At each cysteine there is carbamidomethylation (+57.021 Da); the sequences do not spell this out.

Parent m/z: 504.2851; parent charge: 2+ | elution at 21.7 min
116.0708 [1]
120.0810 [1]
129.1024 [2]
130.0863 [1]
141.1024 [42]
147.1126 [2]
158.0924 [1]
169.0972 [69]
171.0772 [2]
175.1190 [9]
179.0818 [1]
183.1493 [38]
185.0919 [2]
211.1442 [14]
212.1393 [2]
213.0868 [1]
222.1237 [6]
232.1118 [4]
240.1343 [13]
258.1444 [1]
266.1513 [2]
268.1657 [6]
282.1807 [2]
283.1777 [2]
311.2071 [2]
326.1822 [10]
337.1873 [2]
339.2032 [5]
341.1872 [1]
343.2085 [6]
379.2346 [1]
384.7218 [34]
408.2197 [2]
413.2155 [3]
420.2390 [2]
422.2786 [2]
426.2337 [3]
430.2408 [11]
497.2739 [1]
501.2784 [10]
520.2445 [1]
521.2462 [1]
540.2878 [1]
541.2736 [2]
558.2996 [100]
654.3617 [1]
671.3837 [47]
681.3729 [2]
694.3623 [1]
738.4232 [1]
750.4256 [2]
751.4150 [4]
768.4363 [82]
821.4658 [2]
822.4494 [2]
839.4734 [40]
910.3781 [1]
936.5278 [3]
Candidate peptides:
  APAPLGASPAR - very high, 99%
Mods: none
Share of listed intensity explained: 94%
Bond coverage: 9 of 10
Annotation: a2 = 141.1024, y1-NH3 = 158.0924, b2 = 169.0972, y1 = 175.1190, internal-PL-CO = 183.1493, internal-SP = 185.0919, internal-PL = 211.1442, a3 = 212.1393, b3-H2O = 222.1237, b3 = 240.1343, internal-PAP = 266.1513, internal-PLG = 268.1657, internal-APL = 282.1807, y3-NH3 = 326.1822, b4 = 337.1873, internal-APLG = 339.2032, y3 = 343.2085, internal-PAPL = 379.2346, y8++ = 384.7218, y4-NH3 = 413.2155, y9++ = 420.2390, internal-PLGAS = 426.2337, y4 = 430.2408, y5 = 501.2784, y6-H2O = 540.2878, y6-NH3 = 541.2736, y6 = 558.2996, y7-NH3 = 654.3617, y7 = 671.3837, y8-H2O = 750.4256, y8-NH3 = 751.4150, y8 = 768.4363, y9-H2O = 821.4658, y9-NH3 = 822.4494, y9 = 839.4734, y10 = 936.5278

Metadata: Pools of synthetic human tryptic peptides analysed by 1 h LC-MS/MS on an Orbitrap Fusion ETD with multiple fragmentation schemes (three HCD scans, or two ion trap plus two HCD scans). Recorded for this sample: run type: standard. The technique used to fragment the peptides was HCD. Origin: chemical peptide synthesis.